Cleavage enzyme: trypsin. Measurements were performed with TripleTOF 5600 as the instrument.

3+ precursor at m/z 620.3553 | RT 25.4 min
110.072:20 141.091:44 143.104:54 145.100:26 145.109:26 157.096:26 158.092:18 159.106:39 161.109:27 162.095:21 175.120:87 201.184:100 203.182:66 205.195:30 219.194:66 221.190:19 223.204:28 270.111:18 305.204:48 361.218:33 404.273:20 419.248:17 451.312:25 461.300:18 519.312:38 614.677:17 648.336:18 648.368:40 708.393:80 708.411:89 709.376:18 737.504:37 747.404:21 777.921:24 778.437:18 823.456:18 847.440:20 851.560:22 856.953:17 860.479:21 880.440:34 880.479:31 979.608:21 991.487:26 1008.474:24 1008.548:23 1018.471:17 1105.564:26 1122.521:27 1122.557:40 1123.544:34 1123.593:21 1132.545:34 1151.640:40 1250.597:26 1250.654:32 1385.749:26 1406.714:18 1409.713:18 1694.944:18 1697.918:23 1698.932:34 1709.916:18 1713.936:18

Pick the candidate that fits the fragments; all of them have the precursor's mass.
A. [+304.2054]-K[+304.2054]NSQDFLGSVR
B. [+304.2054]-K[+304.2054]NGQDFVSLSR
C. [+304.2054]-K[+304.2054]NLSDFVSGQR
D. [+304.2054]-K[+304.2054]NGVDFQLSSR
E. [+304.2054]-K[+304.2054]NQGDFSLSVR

E, namely [+304.2054]-K[+304.2054]NQGDFSLSVR. Looking at matched b and y ions, we get 5 for A, 6 for B, 4 for C, 4 for D and 10 for E.

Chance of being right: 0.99
Marked peaks:
* 158.092 = y1-NH3
* 175.120 = y1
* 361.218 = y3
* 614.677 = precursor-NH3(3+)
* 708.411 = y6
* 737.504 = b1
* 851.560 = b2
* 880.440 = y8
* 979.608 = b3
* 991.487 = y9-NH3
* 1122.557 = y10
* 1151.640 = b5
* 1385.749 = b7